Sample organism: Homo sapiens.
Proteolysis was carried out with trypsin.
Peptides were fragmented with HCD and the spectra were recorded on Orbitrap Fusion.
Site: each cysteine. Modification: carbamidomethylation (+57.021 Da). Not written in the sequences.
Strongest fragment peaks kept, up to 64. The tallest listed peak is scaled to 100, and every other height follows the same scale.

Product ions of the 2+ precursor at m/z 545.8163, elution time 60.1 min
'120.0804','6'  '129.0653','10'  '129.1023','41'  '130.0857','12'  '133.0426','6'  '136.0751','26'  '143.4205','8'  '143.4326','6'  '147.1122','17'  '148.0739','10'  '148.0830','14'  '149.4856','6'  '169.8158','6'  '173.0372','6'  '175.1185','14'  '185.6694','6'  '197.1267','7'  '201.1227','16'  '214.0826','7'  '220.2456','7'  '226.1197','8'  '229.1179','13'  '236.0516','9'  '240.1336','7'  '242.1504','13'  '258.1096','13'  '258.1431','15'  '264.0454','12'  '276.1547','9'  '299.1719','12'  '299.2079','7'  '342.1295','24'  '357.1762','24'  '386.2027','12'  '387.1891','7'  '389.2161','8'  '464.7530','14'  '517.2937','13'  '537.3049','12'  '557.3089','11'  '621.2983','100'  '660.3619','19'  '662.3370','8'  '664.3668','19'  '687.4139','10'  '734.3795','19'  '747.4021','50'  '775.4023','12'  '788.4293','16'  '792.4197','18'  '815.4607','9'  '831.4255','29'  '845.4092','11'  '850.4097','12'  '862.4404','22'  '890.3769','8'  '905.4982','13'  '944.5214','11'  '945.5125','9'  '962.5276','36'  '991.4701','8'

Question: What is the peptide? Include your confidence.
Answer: KGIQFLQEK
Estimated confidence: secure, 99%

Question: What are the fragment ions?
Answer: 147.1122: y1, 276.1547: y2, 517.2937: y4, 664.3668: y5, 792.4197: y6, 905.4982: y7, 962.5276: y8, 299.2079: b3, 687.4139: b6, 944.5214: b8, 129.1023: y1-H2O, 130.0857: y1-NH3, 258.1431: y2-H2O, 386.2027: y3-H2O, 387.1891: y3-NH3, 775.4023: y6-NH3, 945.5125: y8-NH3, 557.3089: b5-NH3, 537.3049: precursor-NH3^2, 299.1719: internal GIQ, 389.2161: internal IQF, 120.0804: immonium F